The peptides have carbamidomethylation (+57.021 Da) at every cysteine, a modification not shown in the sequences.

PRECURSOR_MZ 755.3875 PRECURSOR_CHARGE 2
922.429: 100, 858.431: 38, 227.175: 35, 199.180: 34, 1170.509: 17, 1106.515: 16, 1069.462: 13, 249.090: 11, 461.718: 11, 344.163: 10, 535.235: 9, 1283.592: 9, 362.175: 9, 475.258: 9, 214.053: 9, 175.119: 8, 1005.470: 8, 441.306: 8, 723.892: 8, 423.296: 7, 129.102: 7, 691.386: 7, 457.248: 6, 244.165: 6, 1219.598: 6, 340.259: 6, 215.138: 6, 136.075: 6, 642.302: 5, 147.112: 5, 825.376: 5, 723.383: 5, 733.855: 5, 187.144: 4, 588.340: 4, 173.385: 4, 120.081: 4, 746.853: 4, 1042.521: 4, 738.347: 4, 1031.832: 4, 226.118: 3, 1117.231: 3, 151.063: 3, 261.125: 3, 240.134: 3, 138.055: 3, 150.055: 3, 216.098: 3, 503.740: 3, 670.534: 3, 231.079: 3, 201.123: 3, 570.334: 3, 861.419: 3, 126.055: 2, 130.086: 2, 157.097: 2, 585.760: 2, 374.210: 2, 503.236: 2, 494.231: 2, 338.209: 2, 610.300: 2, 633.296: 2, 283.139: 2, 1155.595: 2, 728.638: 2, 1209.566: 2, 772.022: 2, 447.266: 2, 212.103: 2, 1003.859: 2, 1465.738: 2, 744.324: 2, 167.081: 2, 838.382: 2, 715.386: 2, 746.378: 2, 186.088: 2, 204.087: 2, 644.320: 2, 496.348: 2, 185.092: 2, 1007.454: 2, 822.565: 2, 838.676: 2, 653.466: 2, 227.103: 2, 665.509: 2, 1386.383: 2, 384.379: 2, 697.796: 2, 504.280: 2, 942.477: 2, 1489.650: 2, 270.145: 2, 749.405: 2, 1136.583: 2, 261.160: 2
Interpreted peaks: 157.097 -> int PS-CO, 167.081 -> int PS-H2O, 175.119 -> y(1), 185.092 -> int PS, 187.144 -> int IT-CO, 199.180 -> a(2), 201.123 -> int SL, 215.138 -> int IT, 227.175 -> b(2), 231.079 -> int TM[+15.9949]-H2O, 249.090 -> int TM[+15.9949], 340.259 -> b(3), 344.163 -> int ITM[+15.9949]-H2O, 362.175 -> int ITM[+15.9949], 423.296 -> b(4)-H2O, 441.306 -> b(4), 461.718 -> y(8)++, 475.258 -> int IITM[+15.9949], 503.236 -> y(9)-CH4SO++, 503.740 -> y(9)-CH4SO++ 13C, 504.280 -> y(4), 535.235 -> y(9)++, 570.334 -> b(5)-H2O, 585.760 -> y(10)++, 588.340 -> b(5), 610.300 -> y(11)-CH4SO++, 633.296 -> y(5)-H2O, 642.302 -> y(11)++, 723.383 -> prec-CH4SO++, 738.347 -> y(6), 746.378 -> prec-H2O++, 825.376 -> y(7), 858.431 -> y(8)-CH4SO, 922.429 -> y(8), 1005.470 -> y(9)-CH4SO, 1069.462 -> y(9), 1106.515 -> y(10)-CH4SO, 1170.509 -> y(10), 1219.598 -> y(11)-CH4SO, 1283.592 -> y(11)
Best candidate: LIITM[+15.9949]PSSM[+15.9949]SLER (prob. 0.99)
PTMs: oxidation on M5 and oxidation on M9
Molecular formula: C63H112N16O22S2
Monoisotopic mass: 1508.7579 Da
Error: +1.7 ppm
Intensity explained: 70%
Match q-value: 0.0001
Residues whose order the peaks leave open: S8-M9, S10-E12

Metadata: Label-free metaproteomics of stool microbes from healthy volunteers and ulcerative colitis patients, run in parallel with 16S rRNA sequencing, to find proteins differing between the groups. A subset of samples was also enriched with a biotinylated fluorophosphonate probe to profile active serine hydrolases. Experimental condition: organism: human gut microbiota; material: fecal microbes (stool). The protease here was trypsin. The measurements used Orbitrap Fusion as the mass spectrometer and HCD for fragmentation.